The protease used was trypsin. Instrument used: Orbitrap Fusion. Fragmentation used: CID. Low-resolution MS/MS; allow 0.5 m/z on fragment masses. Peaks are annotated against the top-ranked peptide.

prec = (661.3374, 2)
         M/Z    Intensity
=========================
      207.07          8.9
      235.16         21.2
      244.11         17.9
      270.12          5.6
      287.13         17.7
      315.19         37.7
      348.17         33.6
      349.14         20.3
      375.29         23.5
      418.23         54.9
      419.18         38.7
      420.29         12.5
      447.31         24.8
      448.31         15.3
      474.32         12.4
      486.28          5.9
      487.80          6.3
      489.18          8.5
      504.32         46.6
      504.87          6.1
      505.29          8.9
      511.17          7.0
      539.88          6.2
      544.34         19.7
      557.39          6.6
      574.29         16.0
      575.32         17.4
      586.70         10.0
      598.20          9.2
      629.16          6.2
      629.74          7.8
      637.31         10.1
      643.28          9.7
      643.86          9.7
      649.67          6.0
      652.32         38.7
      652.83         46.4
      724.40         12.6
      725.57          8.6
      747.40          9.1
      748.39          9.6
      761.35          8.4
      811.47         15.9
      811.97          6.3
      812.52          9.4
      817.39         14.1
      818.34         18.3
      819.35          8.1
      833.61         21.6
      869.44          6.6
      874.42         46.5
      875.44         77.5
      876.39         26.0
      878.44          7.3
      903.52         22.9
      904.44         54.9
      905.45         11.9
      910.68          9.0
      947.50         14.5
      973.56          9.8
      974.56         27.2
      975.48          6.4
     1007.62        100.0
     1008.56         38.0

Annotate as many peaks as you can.
244.11 = b3, 270.12 = y2-H2O, 287.13 = a4, 315.19 = b4, 375.29 = y3, 474.32 = y4, 504.32 = y9++, 511.17 = b6, 539.88 = y10++, 598.20 = b7, 637.31 = y5, 652.32 = prec-H2O++, 724.40 = y6, 811.47 = y7, 910.68 = y8, 947.50 = b10, 1007.62 = y9, 1008.56 = y9 iso1

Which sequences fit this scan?
* GADAPVSSYVSLR | 0.99

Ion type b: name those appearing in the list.
b3, b4, b6, b7 and b10.